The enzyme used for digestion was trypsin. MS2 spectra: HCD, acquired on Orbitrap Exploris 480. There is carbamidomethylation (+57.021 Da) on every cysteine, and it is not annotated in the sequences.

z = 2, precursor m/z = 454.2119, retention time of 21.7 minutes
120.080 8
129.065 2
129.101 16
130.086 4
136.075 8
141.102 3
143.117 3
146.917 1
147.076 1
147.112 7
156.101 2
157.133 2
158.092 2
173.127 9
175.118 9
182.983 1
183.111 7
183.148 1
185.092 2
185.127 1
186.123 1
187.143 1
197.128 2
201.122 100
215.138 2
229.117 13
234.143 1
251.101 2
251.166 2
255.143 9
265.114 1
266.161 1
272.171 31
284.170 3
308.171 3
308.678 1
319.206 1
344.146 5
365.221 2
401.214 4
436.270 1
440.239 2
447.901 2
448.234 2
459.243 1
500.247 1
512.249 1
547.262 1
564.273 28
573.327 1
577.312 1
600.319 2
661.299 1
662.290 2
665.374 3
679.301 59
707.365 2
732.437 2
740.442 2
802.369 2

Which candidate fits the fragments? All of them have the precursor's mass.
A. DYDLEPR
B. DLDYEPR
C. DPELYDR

B, namely DLDYEPR.

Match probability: 98%
Labelled peaks:
136.08,immonium Y
158.09,y1-NH3
175.12,y1
201.12,a2
229.12,b2
255.14,y2-NH3
272.17,y2
344.15,b3
401.21,y3
564.27,y4
679.30,y5